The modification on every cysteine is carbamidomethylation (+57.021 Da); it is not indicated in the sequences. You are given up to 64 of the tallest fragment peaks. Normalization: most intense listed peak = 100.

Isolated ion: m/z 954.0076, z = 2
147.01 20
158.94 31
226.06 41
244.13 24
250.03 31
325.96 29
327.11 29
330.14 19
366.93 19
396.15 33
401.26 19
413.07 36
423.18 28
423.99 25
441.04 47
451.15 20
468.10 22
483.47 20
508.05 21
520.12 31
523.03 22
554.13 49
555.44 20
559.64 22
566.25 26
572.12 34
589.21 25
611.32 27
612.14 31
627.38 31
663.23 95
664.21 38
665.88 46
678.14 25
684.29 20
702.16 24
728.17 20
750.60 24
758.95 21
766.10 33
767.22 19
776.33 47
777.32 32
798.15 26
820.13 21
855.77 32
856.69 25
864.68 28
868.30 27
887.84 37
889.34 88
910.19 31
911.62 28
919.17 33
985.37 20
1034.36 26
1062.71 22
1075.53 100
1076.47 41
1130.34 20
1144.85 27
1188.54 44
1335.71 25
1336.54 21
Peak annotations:
- y3, 451.15
- y4, 566.25
- y5, 663.23
- y6, 776.33
- y7, 889.34
- y8, 1075.53
- y9, 1188.54
- y10, 1335.71
- b2, 244.13
- b5, 572.12
- b2-H2O, 226.06
- b3-H2O, 327.11
- b4-H2O, 441.04
- b5-H2O, 554.13
- b6-NH3, 702.16
- W immonium, 158.94
- y5 13C, 664.21
- y8 13C, 1076.47
- y10 13C, 1336.54
Interpretation: ENTNIFLWLLPDIYR (prob. 0.99)
Modifications: none; Calculated mass: 1905.9989 Da; Cleavages seen: 9 of 14; Source protein: Integrator complex subunit 3 (IntS3, Q7PLS8); Position in protein: 749-763; Neutral mass: 1906.001 Da; Residues whose order the peaks leave open: E1-N2, T3-I5, I13-R15

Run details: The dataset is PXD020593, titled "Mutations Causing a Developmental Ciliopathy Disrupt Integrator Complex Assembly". Organisms in this study: Drosophila melanogaster and Homo sapiens. Sample conditions: strain: S2. Cleavage enzyme: trypsin. The spectra were recorded on Orbitrap Fusion. Expect fragment mass errors of up to 0.5 m/z.